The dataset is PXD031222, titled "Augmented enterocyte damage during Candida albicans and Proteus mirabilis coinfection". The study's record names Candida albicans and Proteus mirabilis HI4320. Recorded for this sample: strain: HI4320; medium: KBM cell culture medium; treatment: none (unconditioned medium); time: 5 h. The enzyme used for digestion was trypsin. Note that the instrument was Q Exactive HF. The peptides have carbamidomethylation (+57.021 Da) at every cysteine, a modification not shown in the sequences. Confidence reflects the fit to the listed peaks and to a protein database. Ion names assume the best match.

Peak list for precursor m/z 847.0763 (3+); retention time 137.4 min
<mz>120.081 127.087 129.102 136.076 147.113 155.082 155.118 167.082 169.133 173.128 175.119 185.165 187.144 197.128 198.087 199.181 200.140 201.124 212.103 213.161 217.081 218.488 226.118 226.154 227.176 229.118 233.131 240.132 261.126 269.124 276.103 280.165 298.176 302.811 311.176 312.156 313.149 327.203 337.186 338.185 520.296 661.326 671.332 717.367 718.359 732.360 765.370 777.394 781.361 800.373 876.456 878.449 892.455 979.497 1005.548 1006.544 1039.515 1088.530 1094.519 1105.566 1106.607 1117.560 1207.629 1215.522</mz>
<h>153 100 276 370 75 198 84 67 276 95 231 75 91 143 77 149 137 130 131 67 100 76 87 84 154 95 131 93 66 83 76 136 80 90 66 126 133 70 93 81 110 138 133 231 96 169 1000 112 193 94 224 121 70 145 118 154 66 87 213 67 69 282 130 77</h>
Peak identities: [(175.119, "y(1) +R"), (765.370, "y(6)"), (878.449, "y(7) +L"), (979.497, "y(8) +T"), (1094.519, "y(9) +D"), (1207.629, "y(10) +L"), (200.140, "b(2) +AK"), (671.332, "b(6)"), (800.373, "b(7) +E"), (269.124, "y(4)-NH3^2"), (1039.515, "y(18)-H2O^2"), (311.176, "b(3)-H2O"), (312.156, "b(3)-NH3"), (1215.522, "b(11)-H2O"), (313.149, "int PNT"), (120.081, "imm(F)")]
Best hit: AKEDNIEM[Oxidation]QGTVLDTLPNTMFR (90%)
Monoisotopic mass: 2538.2094 Da
Explained intensity: 33%
Backbone bonds with an ion: 9 of 21
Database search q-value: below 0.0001
Protein match: Translation initiation factor IF-1 (infA, B4EV84)
Residues: 2-23
Precursor neutral mass: 2538.207 Da
Residues the ladder does not order: A1-K2, E3-I6, M8-V12, P17-F21